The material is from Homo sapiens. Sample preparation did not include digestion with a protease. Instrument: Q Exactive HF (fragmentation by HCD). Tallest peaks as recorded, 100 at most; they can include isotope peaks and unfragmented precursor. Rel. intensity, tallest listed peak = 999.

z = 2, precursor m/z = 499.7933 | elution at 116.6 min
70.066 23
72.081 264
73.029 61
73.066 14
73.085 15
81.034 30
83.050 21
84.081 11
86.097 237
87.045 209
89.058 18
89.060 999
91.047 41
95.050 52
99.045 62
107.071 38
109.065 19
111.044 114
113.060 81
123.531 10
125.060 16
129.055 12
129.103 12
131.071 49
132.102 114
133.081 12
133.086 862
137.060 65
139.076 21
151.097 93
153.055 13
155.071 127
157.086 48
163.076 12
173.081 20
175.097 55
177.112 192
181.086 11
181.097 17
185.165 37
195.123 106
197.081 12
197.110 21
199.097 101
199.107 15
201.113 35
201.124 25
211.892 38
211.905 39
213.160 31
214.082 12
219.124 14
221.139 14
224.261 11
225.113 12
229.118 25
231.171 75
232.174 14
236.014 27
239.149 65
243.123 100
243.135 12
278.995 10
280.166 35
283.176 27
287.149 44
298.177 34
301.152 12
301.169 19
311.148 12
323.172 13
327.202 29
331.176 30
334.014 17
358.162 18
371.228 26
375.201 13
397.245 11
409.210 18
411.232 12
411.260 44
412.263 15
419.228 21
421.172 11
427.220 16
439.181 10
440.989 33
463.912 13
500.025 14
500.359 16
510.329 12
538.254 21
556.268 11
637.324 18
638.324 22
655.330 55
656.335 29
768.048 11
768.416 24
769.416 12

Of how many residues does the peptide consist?
Residue count: 9.

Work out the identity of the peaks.
132.10 (y1); 231.17 (y2); 229.12 (b2); 358.16 (b3); 556.27 (b5); 655.33 (b6); 768.42 (b7); 213.16 (y2-H2O); 538.25 (b5-H2O); 637.32 (b6-H2O); 201.12 (a2); 70.07 (imm. P); 72.08 (imm. V); 86.10 (imm. L/I); 73.09 (imm. V 13C); 232.17 (y2 13C); 656.34 (b6 13C); 769.42 (b7 13C)

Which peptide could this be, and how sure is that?
VEEPTVLVL
ID confidence: very likely, 85%
Runners-up: PDLTEVLVI - long shot, 10%

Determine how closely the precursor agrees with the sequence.
Calculated m/z: 499.7921; error: +2.5 ppm.

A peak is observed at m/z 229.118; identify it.
That peak, m/z 229.118, is b2: the first 2 residues (VE), charge 1+.

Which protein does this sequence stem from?
Structure-specific endonuclease subunit EME1 (EME1, Q96AY2), residues 307 to 315.